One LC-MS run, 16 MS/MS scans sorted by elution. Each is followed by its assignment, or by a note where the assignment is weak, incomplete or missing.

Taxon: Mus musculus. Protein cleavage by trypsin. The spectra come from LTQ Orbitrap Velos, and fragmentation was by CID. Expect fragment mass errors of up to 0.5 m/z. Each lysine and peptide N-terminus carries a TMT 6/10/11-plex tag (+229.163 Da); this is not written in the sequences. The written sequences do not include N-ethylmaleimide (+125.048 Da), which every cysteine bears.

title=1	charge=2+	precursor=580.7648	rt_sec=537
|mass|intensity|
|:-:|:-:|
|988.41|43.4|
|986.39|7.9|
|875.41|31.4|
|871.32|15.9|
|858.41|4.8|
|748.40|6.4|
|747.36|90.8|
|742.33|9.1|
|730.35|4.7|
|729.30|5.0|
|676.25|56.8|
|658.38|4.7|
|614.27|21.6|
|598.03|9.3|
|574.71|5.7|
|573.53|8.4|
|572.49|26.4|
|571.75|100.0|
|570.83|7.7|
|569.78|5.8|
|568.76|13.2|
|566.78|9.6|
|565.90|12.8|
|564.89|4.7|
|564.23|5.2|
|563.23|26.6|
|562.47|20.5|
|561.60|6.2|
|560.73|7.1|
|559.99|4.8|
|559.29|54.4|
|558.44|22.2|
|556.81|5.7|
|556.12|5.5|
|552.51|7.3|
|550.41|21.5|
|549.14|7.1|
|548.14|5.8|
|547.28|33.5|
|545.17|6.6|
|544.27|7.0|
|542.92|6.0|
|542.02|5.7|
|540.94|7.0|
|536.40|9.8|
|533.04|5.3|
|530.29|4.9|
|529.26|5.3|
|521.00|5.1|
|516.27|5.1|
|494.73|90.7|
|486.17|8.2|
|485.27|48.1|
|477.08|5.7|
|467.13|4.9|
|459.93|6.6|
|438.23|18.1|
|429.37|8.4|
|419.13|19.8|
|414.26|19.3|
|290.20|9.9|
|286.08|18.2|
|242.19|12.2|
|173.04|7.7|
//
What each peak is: no ion series assigned
What it could be: no confident match

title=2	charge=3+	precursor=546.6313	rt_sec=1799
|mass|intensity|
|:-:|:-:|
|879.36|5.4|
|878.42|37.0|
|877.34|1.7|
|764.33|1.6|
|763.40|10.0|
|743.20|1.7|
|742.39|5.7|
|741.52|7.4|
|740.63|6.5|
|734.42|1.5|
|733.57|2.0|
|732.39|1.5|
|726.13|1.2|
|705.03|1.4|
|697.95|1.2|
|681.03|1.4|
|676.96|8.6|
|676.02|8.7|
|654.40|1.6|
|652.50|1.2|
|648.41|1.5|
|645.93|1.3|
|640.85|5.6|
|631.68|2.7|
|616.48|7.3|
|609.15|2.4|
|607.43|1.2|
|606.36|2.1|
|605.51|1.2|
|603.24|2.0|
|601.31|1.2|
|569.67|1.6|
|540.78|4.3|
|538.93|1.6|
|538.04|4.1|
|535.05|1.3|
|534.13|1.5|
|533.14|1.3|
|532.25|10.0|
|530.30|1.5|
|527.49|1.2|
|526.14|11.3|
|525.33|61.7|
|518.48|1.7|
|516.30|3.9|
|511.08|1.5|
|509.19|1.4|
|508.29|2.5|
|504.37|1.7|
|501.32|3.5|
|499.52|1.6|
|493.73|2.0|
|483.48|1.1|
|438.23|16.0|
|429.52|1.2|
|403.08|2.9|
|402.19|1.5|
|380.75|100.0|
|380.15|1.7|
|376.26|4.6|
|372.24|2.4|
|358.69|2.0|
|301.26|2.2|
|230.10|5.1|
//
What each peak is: 376.26 y1, 532.25 y2, 380.75 y3++, 438.23 y4++, 501.32 b3, 763.40 b5, 878.42 b6, 533.14 y2 isotope, 764.33 b5 isotope, 879.36 b6 isotope
What it could be:
1. TAVFDDCRK (highly likely, 95%)
Protein's organism: Mus musculus

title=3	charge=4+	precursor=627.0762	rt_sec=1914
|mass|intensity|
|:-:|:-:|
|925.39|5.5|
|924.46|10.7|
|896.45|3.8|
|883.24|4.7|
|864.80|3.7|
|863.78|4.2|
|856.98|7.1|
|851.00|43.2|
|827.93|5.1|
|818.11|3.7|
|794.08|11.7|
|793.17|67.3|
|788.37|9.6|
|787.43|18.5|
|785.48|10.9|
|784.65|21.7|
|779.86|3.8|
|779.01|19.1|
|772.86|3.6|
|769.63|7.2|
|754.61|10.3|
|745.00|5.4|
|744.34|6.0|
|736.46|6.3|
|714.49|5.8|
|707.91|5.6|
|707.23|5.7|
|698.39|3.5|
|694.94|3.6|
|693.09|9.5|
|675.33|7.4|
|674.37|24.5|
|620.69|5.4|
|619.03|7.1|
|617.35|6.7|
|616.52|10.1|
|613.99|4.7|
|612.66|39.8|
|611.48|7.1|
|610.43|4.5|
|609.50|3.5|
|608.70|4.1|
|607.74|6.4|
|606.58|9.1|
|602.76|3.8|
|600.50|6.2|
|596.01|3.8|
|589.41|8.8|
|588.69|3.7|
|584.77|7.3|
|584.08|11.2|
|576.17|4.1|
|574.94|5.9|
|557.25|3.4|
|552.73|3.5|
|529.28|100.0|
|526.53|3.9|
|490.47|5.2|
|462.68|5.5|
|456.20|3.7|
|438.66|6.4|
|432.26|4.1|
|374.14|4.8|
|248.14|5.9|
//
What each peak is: no ion series assigned
What it could be: no peptide assigned

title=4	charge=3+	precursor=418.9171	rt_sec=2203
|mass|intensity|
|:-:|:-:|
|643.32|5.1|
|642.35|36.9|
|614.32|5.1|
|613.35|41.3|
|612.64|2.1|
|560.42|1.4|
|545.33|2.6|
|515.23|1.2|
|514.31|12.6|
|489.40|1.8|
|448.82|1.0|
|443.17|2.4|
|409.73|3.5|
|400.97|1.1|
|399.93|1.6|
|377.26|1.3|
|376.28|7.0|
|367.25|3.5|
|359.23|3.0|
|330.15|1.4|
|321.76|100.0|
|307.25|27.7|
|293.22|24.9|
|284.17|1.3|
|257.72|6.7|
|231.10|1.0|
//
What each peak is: 359.23 y3, 545.33 y4, 642.35 y5, 321.76 y5++, 367.25 b1, 514.31 b2, 257.72 b2++, 613.35 b3, 307.25 b3++, 515.23 b2 isotope, 614.32 b3 isotope, 643.32 y5 isotope
What it could be:
1. HFVPWLAR (highly likely, 85%)
2. something unlisted (less likely, 15%)

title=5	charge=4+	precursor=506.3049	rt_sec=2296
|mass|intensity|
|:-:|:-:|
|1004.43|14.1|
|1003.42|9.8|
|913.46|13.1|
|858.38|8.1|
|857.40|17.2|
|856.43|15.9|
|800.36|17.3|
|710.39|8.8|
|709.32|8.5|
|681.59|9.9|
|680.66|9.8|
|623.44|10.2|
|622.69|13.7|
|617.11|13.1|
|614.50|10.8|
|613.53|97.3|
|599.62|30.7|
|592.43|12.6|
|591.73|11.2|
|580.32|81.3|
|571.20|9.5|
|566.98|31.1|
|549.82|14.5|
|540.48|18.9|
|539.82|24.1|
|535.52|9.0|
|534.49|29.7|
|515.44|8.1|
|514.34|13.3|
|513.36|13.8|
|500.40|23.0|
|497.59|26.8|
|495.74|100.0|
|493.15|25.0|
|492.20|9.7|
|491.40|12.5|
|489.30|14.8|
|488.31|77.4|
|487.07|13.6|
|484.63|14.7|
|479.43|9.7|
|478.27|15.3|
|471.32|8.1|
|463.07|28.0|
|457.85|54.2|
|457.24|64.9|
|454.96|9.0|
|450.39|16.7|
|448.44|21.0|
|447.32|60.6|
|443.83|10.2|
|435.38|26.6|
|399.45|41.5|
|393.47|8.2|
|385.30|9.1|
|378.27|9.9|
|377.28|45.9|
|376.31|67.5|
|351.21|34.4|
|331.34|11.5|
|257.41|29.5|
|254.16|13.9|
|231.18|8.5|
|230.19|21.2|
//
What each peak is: no ion series assigned
What it could be: no confident match

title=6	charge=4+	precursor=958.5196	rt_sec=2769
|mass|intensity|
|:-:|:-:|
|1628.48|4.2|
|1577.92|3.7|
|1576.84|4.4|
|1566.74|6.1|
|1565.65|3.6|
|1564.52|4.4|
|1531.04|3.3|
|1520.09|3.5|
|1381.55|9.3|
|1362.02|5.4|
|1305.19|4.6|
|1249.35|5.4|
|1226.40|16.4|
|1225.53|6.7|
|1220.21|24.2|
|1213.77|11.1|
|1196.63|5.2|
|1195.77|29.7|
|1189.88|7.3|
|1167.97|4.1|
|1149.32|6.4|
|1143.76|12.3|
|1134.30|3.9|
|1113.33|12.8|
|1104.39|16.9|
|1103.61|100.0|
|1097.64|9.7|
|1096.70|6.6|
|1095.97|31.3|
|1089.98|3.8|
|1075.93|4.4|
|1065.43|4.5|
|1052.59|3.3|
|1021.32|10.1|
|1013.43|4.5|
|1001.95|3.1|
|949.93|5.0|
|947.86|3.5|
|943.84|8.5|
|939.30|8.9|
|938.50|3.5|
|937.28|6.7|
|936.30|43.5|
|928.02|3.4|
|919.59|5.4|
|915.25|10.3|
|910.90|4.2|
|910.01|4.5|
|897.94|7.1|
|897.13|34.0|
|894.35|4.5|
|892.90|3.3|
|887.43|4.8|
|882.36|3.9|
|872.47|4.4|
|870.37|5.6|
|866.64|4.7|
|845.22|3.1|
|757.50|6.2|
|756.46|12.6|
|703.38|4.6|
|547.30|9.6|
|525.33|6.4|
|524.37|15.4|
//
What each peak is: no ion series assigned
What it could be: no peptide assigned

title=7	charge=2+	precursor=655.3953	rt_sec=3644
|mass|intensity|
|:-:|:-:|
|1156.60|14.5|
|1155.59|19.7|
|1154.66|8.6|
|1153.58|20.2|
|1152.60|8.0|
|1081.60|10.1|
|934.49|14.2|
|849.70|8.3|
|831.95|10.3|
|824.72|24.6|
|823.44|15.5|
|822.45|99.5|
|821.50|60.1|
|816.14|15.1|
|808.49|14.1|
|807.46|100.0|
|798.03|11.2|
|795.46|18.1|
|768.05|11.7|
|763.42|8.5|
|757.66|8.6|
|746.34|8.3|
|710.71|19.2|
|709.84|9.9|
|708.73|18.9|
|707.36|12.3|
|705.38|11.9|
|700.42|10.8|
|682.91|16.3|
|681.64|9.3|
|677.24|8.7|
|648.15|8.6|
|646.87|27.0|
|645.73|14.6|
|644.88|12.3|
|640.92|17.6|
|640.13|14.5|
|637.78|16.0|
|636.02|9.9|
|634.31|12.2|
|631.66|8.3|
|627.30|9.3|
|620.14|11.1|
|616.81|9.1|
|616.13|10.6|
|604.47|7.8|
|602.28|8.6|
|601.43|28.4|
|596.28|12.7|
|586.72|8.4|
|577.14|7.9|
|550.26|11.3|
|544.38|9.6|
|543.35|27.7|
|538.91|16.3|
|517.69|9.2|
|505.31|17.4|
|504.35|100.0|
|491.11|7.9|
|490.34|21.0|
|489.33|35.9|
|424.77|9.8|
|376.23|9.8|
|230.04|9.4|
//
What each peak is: no ion series assigned
What it could be: unassigned

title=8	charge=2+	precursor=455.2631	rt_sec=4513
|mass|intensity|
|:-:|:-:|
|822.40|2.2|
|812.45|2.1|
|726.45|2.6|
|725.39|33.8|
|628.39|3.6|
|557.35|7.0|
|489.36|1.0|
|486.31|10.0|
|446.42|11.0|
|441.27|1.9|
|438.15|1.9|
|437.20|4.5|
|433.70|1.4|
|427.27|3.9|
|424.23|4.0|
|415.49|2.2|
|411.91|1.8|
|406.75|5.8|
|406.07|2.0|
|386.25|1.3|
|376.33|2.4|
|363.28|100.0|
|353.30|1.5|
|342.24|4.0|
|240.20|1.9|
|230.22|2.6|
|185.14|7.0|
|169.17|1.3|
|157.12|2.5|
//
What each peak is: no ion series assigned
What it could be: no peptide assigned

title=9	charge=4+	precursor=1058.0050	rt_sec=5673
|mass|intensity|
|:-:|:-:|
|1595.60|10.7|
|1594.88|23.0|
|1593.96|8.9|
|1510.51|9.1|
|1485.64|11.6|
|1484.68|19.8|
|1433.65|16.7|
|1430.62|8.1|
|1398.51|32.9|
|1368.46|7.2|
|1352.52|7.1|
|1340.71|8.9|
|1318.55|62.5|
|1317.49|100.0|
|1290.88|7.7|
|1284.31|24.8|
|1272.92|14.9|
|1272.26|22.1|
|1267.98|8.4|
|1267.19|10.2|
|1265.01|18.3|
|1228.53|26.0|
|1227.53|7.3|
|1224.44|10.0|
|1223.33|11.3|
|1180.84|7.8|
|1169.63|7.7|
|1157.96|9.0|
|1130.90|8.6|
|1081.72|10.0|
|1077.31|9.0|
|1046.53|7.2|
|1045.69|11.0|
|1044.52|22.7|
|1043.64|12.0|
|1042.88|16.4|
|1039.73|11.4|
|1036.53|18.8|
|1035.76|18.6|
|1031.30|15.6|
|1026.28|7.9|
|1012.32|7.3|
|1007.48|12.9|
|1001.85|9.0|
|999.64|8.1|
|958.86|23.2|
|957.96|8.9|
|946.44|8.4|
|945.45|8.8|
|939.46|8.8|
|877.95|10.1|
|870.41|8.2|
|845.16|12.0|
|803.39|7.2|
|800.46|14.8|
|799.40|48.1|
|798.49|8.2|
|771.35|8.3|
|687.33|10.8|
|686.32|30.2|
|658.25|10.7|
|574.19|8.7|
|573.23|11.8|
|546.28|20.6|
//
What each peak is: no ion series assigned
What it could be: unidentified

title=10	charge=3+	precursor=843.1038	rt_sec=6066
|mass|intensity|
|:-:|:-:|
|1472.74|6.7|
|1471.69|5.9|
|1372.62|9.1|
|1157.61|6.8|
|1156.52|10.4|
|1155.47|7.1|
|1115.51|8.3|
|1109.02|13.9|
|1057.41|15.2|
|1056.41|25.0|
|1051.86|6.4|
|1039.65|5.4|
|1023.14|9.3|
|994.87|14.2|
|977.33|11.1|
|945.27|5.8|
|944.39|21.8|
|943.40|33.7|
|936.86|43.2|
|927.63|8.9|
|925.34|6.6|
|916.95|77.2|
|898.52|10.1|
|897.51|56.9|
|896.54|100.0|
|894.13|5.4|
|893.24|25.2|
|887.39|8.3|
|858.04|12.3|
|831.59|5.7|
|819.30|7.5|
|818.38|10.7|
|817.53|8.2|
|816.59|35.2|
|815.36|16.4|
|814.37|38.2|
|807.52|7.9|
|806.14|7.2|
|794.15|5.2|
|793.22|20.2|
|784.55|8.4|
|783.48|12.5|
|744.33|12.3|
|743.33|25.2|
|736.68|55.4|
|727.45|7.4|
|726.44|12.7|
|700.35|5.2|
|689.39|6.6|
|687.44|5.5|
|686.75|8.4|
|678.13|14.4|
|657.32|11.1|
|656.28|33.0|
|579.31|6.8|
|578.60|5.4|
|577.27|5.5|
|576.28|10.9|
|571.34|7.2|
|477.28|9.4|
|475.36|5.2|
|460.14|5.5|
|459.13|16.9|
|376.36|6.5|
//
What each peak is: no ion series assigned
What it could be: none found

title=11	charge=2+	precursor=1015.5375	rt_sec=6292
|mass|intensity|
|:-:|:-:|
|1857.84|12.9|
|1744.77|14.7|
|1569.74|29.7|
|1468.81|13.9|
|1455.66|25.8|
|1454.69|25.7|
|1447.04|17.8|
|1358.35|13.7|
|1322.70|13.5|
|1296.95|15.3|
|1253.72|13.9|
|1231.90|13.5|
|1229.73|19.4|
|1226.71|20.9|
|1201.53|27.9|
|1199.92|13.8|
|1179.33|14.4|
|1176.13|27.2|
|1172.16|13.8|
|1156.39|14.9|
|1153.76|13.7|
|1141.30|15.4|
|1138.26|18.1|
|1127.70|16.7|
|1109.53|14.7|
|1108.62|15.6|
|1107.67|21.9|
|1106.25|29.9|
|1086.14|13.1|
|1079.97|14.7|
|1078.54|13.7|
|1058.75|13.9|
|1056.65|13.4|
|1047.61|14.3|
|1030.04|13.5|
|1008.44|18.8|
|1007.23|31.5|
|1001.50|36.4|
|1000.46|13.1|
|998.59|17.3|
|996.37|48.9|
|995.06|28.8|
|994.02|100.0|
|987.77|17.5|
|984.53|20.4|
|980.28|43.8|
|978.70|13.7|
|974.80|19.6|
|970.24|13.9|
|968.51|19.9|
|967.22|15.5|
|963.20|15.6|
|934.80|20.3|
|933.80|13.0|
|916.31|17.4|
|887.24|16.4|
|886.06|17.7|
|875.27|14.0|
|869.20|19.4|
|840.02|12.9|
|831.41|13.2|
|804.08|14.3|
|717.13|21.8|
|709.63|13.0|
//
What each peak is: no ion series assigned
What it could be: none found

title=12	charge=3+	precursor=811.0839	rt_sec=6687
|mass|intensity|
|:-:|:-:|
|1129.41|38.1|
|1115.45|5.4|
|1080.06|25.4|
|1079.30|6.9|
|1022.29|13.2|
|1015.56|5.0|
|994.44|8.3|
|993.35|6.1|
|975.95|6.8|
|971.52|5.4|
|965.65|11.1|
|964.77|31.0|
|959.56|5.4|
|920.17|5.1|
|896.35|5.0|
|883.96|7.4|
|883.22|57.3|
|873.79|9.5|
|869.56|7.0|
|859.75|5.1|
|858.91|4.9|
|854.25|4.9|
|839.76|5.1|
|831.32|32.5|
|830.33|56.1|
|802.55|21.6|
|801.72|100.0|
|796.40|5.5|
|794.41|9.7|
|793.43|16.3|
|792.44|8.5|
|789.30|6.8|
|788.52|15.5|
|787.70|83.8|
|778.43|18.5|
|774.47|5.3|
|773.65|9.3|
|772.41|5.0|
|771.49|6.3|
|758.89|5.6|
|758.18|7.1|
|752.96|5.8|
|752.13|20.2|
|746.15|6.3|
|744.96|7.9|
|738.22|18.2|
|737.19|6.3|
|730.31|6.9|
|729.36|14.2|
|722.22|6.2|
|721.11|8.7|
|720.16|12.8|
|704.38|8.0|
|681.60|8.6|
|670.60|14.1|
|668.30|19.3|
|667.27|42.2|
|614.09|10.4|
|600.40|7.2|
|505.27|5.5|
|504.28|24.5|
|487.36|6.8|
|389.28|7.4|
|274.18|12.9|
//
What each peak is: no ion series assigned
What it could be: no peptide assigned

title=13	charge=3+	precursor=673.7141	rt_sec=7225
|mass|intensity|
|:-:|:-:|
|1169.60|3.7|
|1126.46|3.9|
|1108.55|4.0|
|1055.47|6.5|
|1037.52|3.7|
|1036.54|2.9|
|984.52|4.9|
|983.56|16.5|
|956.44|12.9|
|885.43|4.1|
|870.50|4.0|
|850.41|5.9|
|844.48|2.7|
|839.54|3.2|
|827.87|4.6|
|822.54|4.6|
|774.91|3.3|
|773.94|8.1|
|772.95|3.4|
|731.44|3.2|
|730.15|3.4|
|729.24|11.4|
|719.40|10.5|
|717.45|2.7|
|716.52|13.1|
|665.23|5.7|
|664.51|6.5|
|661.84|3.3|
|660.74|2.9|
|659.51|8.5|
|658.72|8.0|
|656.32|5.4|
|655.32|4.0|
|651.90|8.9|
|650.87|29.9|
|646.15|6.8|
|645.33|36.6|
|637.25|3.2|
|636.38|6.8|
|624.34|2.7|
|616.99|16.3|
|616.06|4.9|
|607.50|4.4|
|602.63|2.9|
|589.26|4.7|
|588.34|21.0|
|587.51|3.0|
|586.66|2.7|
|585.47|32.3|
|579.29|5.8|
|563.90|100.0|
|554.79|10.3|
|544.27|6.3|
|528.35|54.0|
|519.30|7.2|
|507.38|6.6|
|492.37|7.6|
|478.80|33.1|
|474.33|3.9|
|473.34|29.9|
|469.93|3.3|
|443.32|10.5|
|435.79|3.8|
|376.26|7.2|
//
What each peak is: 376.26 y1, 473.34 y2, 588.34 y3, 719.40 y4, 850.41 y5, 1036.54 y6, 731.44 y10++, 870.50 b6, 435.79 b6++, 983.56 b7, 492.37 b7++, 1169.60 b8, 585.47 b8++, 650.87 b9++, 716.52 b10++, 773.94 b11++, 822.54 b12++, 474.33 y2 isotope, 589.26 y3 isotope, 984.52 b7 isotope
What it could be:
1. INTLQAIWMMDPK (highly likely, 90%)
Protein's organism: Mus musculus

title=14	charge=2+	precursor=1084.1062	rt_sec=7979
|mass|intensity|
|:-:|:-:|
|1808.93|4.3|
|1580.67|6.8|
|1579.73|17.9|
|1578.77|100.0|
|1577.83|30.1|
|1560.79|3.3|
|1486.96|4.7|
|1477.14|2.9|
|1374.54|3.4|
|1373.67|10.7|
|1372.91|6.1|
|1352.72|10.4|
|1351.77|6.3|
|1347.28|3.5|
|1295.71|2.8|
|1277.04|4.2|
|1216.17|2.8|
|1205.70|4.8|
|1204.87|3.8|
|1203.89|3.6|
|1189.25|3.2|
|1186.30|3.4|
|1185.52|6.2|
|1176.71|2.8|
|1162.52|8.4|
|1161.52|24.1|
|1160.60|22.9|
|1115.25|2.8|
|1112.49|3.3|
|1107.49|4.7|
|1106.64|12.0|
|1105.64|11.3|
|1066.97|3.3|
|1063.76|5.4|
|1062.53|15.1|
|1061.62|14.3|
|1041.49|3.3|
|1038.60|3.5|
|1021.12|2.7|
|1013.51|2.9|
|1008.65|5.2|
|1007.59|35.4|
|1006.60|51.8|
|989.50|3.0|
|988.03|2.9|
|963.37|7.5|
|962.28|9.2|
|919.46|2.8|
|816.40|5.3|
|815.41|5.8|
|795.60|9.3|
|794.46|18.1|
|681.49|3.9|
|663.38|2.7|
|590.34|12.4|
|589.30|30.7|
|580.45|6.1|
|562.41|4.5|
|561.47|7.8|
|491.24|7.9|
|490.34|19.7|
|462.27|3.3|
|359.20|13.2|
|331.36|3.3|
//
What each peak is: no ion series assigned
What it could be: no reliable match

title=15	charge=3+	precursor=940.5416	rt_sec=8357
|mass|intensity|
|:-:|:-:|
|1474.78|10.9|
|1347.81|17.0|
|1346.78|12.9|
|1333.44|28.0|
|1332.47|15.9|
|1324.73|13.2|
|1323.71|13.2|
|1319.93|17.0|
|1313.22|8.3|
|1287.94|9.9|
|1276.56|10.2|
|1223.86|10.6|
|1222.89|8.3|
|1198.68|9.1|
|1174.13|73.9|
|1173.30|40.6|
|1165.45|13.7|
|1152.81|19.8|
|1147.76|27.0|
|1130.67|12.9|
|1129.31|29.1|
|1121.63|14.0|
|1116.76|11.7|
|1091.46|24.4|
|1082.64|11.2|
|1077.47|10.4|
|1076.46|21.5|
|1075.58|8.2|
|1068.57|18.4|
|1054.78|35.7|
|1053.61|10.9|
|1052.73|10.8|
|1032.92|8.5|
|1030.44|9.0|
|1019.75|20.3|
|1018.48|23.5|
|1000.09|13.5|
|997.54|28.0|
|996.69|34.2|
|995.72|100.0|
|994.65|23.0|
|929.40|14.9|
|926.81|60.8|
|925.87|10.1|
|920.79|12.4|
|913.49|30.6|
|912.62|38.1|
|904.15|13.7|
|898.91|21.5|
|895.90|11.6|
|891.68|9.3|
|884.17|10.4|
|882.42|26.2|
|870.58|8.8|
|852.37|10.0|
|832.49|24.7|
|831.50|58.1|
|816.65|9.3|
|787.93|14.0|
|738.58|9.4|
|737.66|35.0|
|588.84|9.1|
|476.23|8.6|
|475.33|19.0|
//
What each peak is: no ion series assigned
What it could be: no reliable match

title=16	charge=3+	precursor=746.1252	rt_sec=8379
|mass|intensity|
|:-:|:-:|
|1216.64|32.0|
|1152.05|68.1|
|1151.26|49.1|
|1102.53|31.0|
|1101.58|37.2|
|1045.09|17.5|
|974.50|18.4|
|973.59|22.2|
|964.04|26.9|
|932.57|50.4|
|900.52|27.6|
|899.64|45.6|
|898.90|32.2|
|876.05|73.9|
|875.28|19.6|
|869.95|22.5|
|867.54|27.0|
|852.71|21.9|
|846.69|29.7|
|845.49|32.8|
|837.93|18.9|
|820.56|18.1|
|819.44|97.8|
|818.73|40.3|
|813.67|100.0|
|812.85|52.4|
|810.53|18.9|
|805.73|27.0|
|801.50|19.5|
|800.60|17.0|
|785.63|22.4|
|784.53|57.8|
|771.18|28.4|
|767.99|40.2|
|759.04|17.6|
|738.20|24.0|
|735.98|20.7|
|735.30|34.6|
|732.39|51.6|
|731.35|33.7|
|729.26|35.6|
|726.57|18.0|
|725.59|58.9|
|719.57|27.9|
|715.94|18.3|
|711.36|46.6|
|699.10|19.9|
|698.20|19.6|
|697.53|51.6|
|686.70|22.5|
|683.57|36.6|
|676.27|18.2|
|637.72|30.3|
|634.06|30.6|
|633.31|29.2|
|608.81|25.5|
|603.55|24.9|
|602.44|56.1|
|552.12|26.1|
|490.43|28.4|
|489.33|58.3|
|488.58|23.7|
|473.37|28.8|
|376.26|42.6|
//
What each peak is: no ion series assigned
What it could be: unidentified